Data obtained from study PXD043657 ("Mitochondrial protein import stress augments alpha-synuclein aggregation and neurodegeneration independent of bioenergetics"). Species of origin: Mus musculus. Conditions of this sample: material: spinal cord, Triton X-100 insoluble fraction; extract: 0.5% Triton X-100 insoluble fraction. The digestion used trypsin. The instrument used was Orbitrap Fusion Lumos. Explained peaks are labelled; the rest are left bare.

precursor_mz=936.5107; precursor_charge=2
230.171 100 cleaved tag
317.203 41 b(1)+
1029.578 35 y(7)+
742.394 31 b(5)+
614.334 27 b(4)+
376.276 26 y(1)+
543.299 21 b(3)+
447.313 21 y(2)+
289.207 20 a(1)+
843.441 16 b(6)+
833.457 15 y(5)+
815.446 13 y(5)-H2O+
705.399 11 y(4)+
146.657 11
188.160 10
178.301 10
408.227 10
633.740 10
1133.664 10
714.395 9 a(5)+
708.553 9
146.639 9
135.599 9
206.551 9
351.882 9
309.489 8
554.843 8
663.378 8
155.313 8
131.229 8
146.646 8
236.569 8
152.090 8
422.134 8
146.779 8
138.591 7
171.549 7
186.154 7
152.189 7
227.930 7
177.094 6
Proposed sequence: [+229.1629]-SPEAQTPVQEEAK[+229.1629], firm
Mods: a TMT 6/10/11-plex tag on the N-terminus and a TMT 6/10/11-plex tag on K13; Formula: C75[13C]8H136N18[15N]2O28; Monoisotopic mass: 1871.0042 Da; Intensity explained: 63%; Backbone bonds with an ion: 9 of 12; Protein: Neurofilament heavy polypeptide (Nefh, P19246); Protein positions: 834-846; Taxon: Mus musculus; Measured neutral mass: 1871.007 Da; Residues whose order the peaks leave open: P2-E3, P7-V8